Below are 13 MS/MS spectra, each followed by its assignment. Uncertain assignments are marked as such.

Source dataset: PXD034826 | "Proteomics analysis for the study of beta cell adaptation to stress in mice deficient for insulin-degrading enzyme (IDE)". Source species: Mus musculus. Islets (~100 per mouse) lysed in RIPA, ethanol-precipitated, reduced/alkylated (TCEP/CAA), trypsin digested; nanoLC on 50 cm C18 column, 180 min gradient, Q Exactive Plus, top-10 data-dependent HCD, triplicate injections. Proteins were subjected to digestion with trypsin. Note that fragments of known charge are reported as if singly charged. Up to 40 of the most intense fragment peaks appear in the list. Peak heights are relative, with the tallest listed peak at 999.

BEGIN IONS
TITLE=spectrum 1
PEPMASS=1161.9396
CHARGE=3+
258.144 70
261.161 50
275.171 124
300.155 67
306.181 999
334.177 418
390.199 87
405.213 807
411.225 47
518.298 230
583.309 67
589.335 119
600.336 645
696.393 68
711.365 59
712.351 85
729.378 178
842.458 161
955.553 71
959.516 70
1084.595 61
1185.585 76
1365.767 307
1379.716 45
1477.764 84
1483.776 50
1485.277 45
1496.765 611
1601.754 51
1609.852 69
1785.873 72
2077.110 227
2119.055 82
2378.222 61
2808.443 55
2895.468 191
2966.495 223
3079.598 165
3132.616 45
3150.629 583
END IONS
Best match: [Carbamidomethyl]-YIAIASTTVETAEPEKEVEPALELLEPIDQK
Probability correct: 70%
Fragment assignments:
m/z 258.144: y2-17
m/z 275.171: y2
m/z 306.181: a2
m/z 334.177: b2
m/z 390.199: y3
m/z 405.213: b3
m/z 411.225: int EPAL
m/z 518.298: b4
m/z 583.309: y5-17
m/z 589.335: b5
m/z 600.336: y5
m/z 711.365: y6-18
m/z 712.351: y6-17
m/z 729.378: y6
m/z 842.458: y7
m/z 955.553: y8
m/z 959.516: b9-18
m/z 1084.595: y9
m/z 1365.767: y12
m/z 1477.764: y13-17
m/z 1483.776: y27^2
m/z 2077.110: y18
m/z 2119.055: b19
m/z 2378.222: y21
m/z 2808.443: y25
m/z 2895.468: y26
m/z 2966.495: y27
m/z 3079.598: y28
m/z 3132.616: y29-18
m/z 3150.629: y29

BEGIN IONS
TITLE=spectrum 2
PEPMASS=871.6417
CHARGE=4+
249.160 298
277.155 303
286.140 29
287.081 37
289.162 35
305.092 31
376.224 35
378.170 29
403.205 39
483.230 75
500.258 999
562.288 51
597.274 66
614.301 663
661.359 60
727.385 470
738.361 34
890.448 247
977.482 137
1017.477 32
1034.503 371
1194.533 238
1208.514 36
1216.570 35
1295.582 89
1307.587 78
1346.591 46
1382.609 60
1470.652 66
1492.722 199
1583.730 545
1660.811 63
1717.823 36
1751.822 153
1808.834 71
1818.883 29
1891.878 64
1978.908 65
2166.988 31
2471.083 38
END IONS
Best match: not identified

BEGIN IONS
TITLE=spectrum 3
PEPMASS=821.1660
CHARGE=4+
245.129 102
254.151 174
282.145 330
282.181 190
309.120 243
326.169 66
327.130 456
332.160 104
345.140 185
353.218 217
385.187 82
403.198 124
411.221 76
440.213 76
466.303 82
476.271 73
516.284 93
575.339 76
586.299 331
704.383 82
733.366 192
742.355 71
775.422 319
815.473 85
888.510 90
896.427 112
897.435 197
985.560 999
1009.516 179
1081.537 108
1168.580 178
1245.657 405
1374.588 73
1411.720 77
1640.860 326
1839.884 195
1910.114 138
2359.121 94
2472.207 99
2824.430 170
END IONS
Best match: ESQLPALAIYESVDDKWDTLPIAEVTVEK + a sodium ion in place of a proton (+21.982 Da) (site open)
Probability correct: 40%
Fragment assignments:
m/z 282.181: int LPA
m/z 327.130: b3-18
m/z 345.140: b3
m/z 353.218: int PALA
m/z 411.221: int PIAE
m/z 440.213: b4-18
m/z 466.303: int PALAI
m/z 476.271: y4
m/z 575.339: y5
m/z 704.383: y6
m/z 775.422: y7
m/z 888.510: y8
m/z 985.560: y9
m/z 2359.121: y20
m/z 2472.207: y21
m/z 2824.430: y25

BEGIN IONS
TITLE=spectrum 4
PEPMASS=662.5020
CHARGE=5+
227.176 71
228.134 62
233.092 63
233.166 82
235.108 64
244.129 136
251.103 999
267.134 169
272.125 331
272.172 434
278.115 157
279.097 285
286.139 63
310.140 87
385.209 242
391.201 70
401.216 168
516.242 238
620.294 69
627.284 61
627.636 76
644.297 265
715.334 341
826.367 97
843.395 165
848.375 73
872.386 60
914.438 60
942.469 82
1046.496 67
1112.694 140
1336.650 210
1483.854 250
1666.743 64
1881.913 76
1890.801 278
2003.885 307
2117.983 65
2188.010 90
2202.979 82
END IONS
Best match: unknown

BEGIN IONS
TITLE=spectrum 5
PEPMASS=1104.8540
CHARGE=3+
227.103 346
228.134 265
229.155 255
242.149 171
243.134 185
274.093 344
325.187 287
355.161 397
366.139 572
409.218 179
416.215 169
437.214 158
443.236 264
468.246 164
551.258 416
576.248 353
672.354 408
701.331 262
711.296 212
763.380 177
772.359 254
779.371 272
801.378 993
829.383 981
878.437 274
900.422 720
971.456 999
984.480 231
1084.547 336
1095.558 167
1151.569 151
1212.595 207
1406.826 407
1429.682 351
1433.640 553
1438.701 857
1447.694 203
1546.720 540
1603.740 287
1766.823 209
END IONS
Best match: D[Carbamidomethyl]SLGDFIEHYAQLGPSSPEQLAAGAEEGGGPR
Probability correct: 25%
Lower-ranked matches: [Carbamidomethyl]-DSLGDFIEHYAQLGPSSPEQLAAGAEEGGGPR, probability 5%
Positional isomers that this scan does not fully resolve.
Fragment assignments, taking the likeliest candidate:
m/z 227.103: int PE
m/z 242.149: int QL
m/z 243.134: int IE
m/z 355.161: b3-18
m/z 443.236: y5
m/z 468.246: int PEQL
m/z 701.331: y7
m/z 763.380: y16^2
m/z 772.359: y8
m/z 829.383: y9
m/z 900.422: y10
m/z 971.456: y11
m/z 1084.547: y12
m/z 1212.595: y13
m/z 1433.640: b12
m/z 1438.701: y15
m/z 1546.720: b13
m/z 1603.740: b14
m/z 1766.823: y19

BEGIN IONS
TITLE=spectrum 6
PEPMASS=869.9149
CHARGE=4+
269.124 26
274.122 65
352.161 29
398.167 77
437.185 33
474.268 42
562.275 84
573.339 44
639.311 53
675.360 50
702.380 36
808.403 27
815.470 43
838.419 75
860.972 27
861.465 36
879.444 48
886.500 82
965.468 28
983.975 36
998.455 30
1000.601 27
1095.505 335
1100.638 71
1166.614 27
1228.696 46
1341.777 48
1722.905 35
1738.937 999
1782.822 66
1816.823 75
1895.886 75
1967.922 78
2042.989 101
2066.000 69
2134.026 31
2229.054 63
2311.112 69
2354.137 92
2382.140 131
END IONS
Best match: SAQLGDAVQLAC[Carbamidomethyl]LPPAGEILPNGAPC[Carbamidomethyl]YISGWGR with a calcium ion in place of two protons (+37.947 Da); the site is not settled
Probability correct: 40%
Fragment assignments:
m/z 269.124: b3-18
m/z 437.185: int C[Carbamidomethyl]YI
m/z 562.275: y5
m/z 675.360: y6
m/z 838.419: y7
m/z 998.455: y8
m/z 1095.505: y9
m/z 1816.823: b18
m/z 2042.989: b20
m/z 2311.112: b23
m/z 2354.137: a24
m/z 2382.140: b24

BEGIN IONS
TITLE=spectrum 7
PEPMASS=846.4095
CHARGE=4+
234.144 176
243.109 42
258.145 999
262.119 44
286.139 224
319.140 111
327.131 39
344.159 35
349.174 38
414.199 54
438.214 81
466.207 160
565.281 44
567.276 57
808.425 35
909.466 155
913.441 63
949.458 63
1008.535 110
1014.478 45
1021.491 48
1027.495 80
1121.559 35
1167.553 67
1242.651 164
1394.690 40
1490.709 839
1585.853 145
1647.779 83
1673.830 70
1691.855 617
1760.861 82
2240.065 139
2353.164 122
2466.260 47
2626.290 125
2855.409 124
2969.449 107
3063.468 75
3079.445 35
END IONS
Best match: [Carbamidomethyl]-DIQNTQC[Carbamidomethyl]LLNVEHLSASC[Carbamidomethyl]PHVTLQFADSK
Probability correct: 55%
Lower-ranked matches: D[Carbamidomethyl]IQNTQC[Carbamidomethyl]LLNVEHLSASC[Carbamidomethyl]PHVTLQFADSK, probability 15%
Positional isomers that this scan does not fully resolve.
Fragment assignments, taking the likeliest candidate:
m/z 234.144: y2
m/z 243.109: int QN
m/z 258.145: a2
m/z 286.139: b2
m/z 344.159: int QNT
m/z 349.174: y3
m/z 414.199: b3
m/z 567.276: y5
m/z 808.425: y7
m/z 909.466: y8
m/z 949.458: y17^2
m/z 1008.535: y9
m/z 1242.651: y11
m/z 1647.779: y15
m/z 1760.861: y16
m/z 2240.065: y20
m/z 2353.164: y21
m/z 2466.260: y22
m/z 2626.290: y23
m/z 2855.409: y25
m/z 2969.449: y26
m/z 3079.445: y27-18

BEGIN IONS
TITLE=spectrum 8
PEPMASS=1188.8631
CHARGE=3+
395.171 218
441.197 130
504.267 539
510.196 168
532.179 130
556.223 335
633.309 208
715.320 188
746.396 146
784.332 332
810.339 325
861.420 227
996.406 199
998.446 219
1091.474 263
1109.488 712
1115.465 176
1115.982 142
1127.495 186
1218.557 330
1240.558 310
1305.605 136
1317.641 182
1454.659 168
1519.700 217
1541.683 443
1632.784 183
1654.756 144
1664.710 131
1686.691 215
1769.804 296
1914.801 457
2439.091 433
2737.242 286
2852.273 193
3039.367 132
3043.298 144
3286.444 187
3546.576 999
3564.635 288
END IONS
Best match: unknown

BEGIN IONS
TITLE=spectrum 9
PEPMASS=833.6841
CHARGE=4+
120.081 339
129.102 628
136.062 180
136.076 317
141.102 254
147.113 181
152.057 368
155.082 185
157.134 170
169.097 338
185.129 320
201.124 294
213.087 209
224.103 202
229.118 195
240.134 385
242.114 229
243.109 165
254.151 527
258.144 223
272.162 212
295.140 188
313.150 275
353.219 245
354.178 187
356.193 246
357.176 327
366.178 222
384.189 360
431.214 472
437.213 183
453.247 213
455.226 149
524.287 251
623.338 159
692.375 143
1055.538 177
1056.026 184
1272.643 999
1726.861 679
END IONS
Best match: LASVPAGGAVAVSAAPGSAAPAAGSAPAAAEEK[Carbamidomethyl]KDEK
Probability correct: 10%
Lower-ranked matches: LASVPAGGAVAVSAAPGSAAPAAGSAPAAAEEKK[Carbamidomethyl]DEK, probability 10%; LASVPAGGAVAVSAAPGSAAPAAGSAPAAAEEKKD[Carbamidomethyl]EK, probability 5%
Positional isomers that this scan does not fully resolve.
Fragment assignments, taking the likeliest candidate:
m/z 129.102: y1-18
m/z 147.113: y1
m/z 157.134: a2
m/z 185.129: b2
m/z 224.103: int PGS-18
m/z 240.134: int AAP
m/z 242.114: int PGS
m/z 254.151: b3-18
m/z 258.144: y2-18
m/z 272.162: b3
m/z 313.150: int APGS
m/z 353.219: b4-18
m/z 354.178: int PAGGA
m/z 384.189: int PGSAA
m/z 453.247: int PAGGAV
m/z 455.226: int PAAGSA
m/z 1055.538: y22^2
m/z 1272.643: y11
m/z 1726.861: y17

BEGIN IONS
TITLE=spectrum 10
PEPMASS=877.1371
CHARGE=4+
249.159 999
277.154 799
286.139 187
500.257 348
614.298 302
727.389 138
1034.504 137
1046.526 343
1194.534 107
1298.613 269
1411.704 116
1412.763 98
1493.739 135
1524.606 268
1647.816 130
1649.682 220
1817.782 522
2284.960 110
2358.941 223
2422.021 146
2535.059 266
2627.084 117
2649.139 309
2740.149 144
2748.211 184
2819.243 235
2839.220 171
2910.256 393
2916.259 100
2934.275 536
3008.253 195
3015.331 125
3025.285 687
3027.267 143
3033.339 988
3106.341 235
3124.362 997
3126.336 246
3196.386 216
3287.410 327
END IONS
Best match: IYVDAVIN[Deamidated]HM[Oxidation]C[Carbamidomethyl]GVGAQAGQSSTC[Carbamidomethyl]GSYFNPNNR as its M+1 isotope
Probability correct: 35%
Lower-ranked matches: IYVDAVINHM[Oxidation]C[Carbamidomethyl]GVGAQAGQ[Deamidated]SSTC[Carbamidomethyl]GSYFNPNNR as its M+1 isotope, probability 10%; IYVDAVINHM[Oxidation]C[Carbamidomethyl]GVGAQ[Deamidated]AGQSSTC[Carbamidomethyl]GSYFNPNNR as its M+1 isotope, probability 10%
Fragment assignments, taking the likeliest candidate:
m/z 249.159: a2
m/z 277.154: b2
m/z 286.139: int VDA
m/z 500.257: y4
m/z 614.298: y5

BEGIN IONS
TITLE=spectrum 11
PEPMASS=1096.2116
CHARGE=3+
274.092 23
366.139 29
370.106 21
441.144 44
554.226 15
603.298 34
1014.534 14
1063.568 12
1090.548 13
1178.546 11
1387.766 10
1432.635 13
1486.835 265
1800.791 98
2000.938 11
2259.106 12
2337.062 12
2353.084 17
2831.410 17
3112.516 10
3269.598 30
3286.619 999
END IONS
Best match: IPEDEIWQPEPESLDVPARPITSTFLER, carrying a sodium ion in place of a proton (+21.982 Da) at an undetermined site
Probability correct: 40%
Fragment assignments:
m/z 1014.534: y18^2
m/z 1063.568: y9
m/z 1090.548: precursor-17^3
m/z 1387.766: y12
m/z 1486.835: y13
m/z 1800.791: b15
m/z 3112.516: b27
m/z 3286.619: precursor

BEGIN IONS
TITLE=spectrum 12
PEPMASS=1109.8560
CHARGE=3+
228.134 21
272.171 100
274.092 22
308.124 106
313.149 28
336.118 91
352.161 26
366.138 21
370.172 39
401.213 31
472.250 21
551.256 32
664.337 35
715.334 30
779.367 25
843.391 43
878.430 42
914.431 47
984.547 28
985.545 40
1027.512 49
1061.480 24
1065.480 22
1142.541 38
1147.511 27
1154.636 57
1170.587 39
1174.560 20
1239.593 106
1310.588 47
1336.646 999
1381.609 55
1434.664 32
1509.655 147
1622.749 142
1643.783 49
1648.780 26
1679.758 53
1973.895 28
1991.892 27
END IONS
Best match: D[Carbamidomethyl]YLGDFIEHYAQLGPSQPPDLAQAQDEPR
Probability correct: 35%
Lower-ranked matches: [Carbamidomethyl]-DYLGDFIEHYAQLGPSQPPDLAQAQDEPR, probability 30%
Positional isomers that this scan does not fully resolve.
Fragment assignments, taking the likeliest candidate:
m/z 272.171: y2
m/z 308.124: a2
m/z 313.149: int PSQ
m/z 336.118: b2
m/z 370.172: int GPSQ
m/z 401.213: y3
m/z 715.334: y6
m/z 843.391: y7
m/z 914.431: y8
m/z 1027.512: y9
m/z 1142.541: y10
m/z 1147.511: b9
m/z 1239.593: y11
m/z 1336.646: y12
m/z 1381.609: b11
m/z 1509.655: b12
m/z 1622.749: b13
m/z 1648.780: y15
m/z 1679.758: b14
m/z 1973.895: b17-18
m/z 1991.892: b17

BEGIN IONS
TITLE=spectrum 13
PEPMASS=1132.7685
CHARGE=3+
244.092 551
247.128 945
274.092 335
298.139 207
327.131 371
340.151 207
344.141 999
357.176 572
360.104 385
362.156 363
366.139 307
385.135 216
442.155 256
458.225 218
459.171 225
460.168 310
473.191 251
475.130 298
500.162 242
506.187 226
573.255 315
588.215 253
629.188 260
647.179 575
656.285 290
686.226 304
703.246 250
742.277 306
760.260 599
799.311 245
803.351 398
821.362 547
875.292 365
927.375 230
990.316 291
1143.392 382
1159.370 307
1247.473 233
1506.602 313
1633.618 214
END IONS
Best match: INETDTFGPGDDDEIQFDDIGDDDEDIDDI and a calcium ion in place of two protons (+37.947 Da), position not fixed by the fragments
Probability correct: 40%
Fragment assignments:
m/z 247.128: y2
m/z 327.131: int GPGD
m/z 340.151: b3-17
m/z 344.141: y3-18
m/z 357.176: b3
m/z 360.104: int DDE
m/z 362.156: y3
m/z 385.135: int PGDD
m/z 458.225: b4
m/z 459.171: int DIDD
m/z 460.168: int NETD
m/z 473.191: int DDEI
m/z 475.130: int DDDE
m/z 500.162: int PGDDD
m/z 573.255: b5
m/z 656.285: b6-18
m/z 803.351: b7-18
m/z 821.362: b7
m/z 1506.602: b14